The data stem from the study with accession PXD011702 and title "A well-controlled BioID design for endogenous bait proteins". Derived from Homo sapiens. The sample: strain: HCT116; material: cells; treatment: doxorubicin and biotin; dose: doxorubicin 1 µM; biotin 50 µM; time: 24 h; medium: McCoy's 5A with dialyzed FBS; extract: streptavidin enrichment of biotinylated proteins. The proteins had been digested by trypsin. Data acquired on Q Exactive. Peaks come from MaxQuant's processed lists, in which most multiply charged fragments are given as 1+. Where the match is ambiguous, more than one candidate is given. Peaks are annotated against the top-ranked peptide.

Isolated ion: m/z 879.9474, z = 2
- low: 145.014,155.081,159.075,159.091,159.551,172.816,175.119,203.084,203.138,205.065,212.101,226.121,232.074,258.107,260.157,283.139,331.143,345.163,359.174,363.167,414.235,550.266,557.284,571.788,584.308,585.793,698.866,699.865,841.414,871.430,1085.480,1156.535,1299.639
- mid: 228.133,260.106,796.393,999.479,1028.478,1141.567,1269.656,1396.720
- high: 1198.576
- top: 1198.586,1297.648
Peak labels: y2 +AL = 203.14 | y3 +G = 260.16 | y4 +C = 363.17 | b2 +VQ = 228.13 | b5 +AER = 584.31 | b7 +PD = 796.39 | b9 +TM = 1028.48 | b10 +L = 1141.57 | b11 +G = 1198.59 | b12 +V = 1297.65 | b13 +V = 1396.72 | b13(2+) = 698.87 | a12 = 1269.66 | parent-NH3(2+) = 871.43 | int. VC = 203.08 | int. CGA = 232.07 | int. VCG = 260.11 | int. VCGA = 331.14 | int. GVVC = 359.17
Top hit: VQAERPDTMLGVVCGAL
Match confidence: 99%
Formula: C74H127N21O24S2 | Theoretical neutral mass: 1757.8804 Da | Precursor error: -0.1 ppm | Observed mass: 1757.880 Da | Peptide ends: one end was not made by the enzyme | Stretches of unproven order: V1-Q2, A3-R5, P6-D7, T8-M9, A16-L17